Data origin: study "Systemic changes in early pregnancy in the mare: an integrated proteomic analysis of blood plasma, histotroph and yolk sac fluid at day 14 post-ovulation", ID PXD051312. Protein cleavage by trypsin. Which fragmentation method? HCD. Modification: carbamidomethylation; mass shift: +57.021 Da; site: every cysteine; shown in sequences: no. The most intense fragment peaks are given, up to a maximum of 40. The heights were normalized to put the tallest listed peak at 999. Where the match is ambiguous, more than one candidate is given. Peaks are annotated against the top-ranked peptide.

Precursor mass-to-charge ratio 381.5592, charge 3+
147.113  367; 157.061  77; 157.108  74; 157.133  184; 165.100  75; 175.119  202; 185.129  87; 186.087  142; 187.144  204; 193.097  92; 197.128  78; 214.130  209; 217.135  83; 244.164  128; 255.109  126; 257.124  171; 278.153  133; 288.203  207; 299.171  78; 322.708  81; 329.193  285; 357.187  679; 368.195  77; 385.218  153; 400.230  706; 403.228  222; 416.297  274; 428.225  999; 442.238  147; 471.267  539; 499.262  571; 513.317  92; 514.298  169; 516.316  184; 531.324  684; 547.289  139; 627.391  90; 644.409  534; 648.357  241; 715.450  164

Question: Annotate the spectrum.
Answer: 147.113 y1; 416.297 y3; 644.409 y5; 322.708 y5++; 385.218 b3; 499.262 b4; 442.238 b7++; 368.195 b3-NH3; 471.267 a4

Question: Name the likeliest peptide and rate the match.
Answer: LDRNVERIK
Est. probability: 95%

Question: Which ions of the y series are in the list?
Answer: y1, y3 and y5.

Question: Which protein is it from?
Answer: Cell adhesion molecule-related/down-regulated by oncogenes (CDON, F6S836), residues 68 to 76.

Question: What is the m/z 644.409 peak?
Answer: The identity of the m/z 644.409 peak is y5: the last 5 residues (VERIK), charge 1+.